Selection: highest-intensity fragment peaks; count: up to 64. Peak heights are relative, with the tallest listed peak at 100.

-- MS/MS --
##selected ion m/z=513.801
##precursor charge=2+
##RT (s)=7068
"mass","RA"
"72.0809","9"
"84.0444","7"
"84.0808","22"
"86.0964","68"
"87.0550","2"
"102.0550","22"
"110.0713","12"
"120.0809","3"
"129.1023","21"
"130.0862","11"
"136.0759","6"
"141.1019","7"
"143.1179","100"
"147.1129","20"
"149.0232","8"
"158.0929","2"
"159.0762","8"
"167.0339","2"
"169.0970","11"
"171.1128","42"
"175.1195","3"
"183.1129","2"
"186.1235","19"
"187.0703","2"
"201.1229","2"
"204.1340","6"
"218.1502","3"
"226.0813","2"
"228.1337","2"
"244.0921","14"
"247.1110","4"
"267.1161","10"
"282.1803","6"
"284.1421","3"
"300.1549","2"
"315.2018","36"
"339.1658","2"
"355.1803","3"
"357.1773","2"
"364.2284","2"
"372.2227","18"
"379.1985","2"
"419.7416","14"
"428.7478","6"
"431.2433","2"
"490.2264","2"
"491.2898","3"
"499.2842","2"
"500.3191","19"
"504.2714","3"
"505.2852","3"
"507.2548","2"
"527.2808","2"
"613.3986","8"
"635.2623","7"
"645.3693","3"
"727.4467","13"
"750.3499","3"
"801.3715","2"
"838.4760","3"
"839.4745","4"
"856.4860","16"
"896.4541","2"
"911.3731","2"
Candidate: GLENLK[+57.0215]PAK [likely, 75%]
Neutral mass: 1025.587 Da
Marked peaks:
- imm(E-H2O), 84.0444
- imm(K-NH3), 84.0808
- imm(L/I), 86.0964
- imm(N), 87.0550
- imm(E), 102.0550
- y1-H2O, 129.1023
- y1-NH3, 130.0862
- int PA-CO, 141.1019
- a2, 143.1179
- y1, 147.1129
- int PA, 169.0970
- b2, 171.1128
- y2-NH3, 201.1229
- y2, 218.1502
- int EN-H2O, 226.0813
- int NL, 228.1337
- int EN, 244.0921
- b3, 300.1549
- y3, 315.2018
- int LEN-H2O, 339.1658
- int LEN, 357.1773
- y6²⁺, 364.2284
- y7-H2O²⁺, 419.7416
- y7²⁺, 428.7478
- a5, 499.2842
- y4, 500.3191
- prec-NH3²⁺, 505.2852
- b5, 527.2808
- y5, 613.3986
- y6, 727.4467
- y7-H2O, 838.4760
- y7, 856.4860

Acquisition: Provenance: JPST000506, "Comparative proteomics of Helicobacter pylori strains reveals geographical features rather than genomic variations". Conditions of this sample: organism: Helicobacter pylori. Enzyme: trypsin.